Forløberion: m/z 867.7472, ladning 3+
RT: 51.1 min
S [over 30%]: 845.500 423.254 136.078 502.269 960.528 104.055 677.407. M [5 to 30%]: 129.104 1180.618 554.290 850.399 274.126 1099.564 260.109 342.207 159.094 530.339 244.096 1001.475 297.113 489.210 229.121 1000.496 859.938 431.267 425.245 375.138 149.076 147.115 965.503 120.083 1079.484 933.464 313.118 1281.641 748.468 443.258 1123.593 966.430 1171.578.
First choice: MQDFDVFYLTGSDEHGQKIENK
Confidence in the match: low
Alternative assignments: n/a
Observed mass: 2600.220 Da
Peak identities:
104.055 Imm-M
120.083 Imm-F
136.078 Imm-Y
147.115 y1
260.109 b2
375.138 b3
933.464 y16²⁺

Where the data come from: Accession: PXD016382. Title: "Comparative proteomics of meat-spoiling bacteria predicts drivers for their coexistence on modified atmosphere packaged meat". Sample details: material: bacterial cells; medium: meat simulation medium; time: exponential growth phase. Proteins were cut into peptides with trypsin. Measured on Q Exactive HF-X (HCD).